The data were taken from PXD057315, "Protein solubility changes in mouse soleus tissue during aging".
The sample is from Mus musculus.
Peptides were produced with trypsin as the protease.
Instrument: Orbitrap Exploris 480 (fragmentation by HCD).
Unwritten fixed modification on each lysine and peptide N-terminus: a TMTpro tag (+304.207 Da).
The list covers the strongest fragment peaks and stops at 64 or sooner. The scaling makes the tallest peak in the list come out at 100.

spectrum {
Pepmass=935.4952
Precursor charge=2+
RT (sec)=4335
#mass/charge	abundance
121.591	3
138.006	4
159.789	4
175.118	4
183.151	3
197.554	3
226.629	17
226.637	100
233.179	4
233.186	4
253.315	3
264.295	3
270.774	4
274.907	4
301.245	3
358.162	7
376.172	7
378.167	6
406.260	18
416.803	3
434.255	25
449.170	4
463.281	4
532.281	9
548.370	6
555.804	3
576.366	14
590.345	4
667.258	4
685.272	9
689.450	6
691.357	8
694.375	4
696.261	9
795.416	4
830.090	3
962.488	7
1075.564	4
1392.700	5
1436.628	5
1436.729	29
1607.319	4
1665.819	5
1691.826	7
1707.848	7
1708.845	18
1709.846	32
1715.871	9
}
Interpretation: EPYTLTVTEGQTAR
Match confidence: 90%
Close rivals: none
Theoretical neutral mass: 1868.9804 Da
Error: -2.5 ppm
Matched intensity: 23%
Bonds covered: 6 of 13
Protein: Hemicentin-2 (Hmcn2, A2AJ76)
Protein positions: 2202-2215
Observed mass: 1868.976 Da
Identified fragments: 175.118 y1 | 406.260 a1 | 434.255 b1 | 532.281 y5 | 694.375 b3 | 795.416 b4 | 962.488 y9 | 1075.564 y10 | 1436.729 y13